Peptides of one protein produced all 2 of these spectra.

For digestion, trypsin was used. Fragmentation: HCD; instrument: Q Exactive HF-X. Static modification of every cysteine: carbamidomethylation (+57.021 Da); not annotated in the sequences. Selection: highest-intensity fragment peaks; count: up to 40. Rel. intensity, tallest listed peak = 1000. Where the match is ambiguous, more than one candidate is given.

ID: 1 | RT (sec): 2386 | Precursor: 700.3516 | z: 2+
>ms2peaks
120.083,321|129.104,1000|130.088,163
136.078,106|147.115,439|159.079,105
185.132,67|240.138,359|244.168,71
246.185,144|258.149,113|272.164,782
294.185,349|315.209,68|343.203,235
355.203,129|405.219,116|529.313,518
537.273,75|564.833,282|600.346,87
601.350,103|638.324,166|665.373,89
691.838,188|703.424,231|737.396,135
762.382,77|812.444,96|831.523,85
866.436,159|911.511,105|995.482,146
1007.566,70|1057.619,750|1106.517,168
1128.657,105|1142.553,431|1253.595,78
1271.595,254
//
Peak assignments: 147.12 (y(1) +K), 294.19 (y(2) +F), 537.27 (y(4) +NE), 638.32 (y(5) +T), 737.40 (y(6) +V), 866.44 (y(7) +E), 995.48 (y(8) +E), 1142.55 (y(9) +F), 1271.60 (y(10) +E), 258.15 (b(2) +KE), 405.22 (b(3) +F), 762.38 (b(6) +EEV), 1106.52 (b(9) +TNE), 1253.60 (b(10) +F), 129.10 (y(1)-H2O), 130.09 (y(1)-NH3), 240.14 (b(2)-H2O), 691.84 (p-NH3++), 120.08 (imm(F))
Shortlist:
1. KEFEEVTNEFK - 99%
Looks chimeric with: TGLAPEKPNVFVK/2 at m/z 700.41, with 159.08 (b(2)), 246.19 (y(2)), 272.16 (b(3)), 343.20 (b(4)), 703.42 (y(6)), 831.52 (y(7)), 1007.57 (b(10)), 1057.62 (y(9)), 1128.66 (y(10))

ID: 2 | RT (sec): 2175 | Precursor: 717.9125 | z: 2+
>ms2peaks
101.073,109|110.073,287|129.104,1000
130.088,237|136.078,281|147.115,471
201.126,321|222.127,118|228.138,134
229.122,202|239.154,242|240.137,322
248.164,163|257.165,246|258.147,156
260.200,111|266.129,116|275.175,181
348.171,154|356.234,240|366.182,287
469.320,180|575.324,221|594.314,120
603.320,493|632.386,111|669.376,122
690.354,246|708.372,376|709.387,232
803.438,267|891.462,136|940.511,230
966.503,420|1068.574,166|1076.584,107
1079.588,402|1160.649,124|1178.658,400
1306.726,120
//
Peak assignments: 147.12 (y(1) +K), 275.18 (y(2) +Q), 575.32 (y(5) +SNV), 690.35 (y(6) +D), 803.44 (y(7) +L), 966.50 (y(8) +Y), 1079.59 (y(9) +L), 1178.66 (y(10) +V), 1306.73 (y(11) +Q), 257.17 (b(2) +KQ), 356.23 (b(3) +V), 469.32 (b(4) +L), 632.39 (b(5) +Y), 1160.65 (b(10)), 129.10 (y(1)-H2O), 130.09 (y(1)-NH3), 258.15 (y(2)-NH3), 239.15 (b(2)-H2O), 240.14 (b(2)-NH3), 201.13 (int LD-CO), 228.14 (int QV), 229.12 (int LD), 101.07 (imm(Q)), 136.08 (imm(Y))
Shortlist:
1. KQVLYLDSNVQK - 99%

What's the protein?
Bacteriocin transport accessory protein (BTBSAS_310005, A0A2X0S3K6, Brochothrix thermosphacta).

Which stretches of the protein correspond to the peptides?
KQVLYLDSNVQK (122-133), KEFEEVTNEFK (138-148).

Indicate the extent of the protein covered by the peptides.
23 of 180 residues (13%).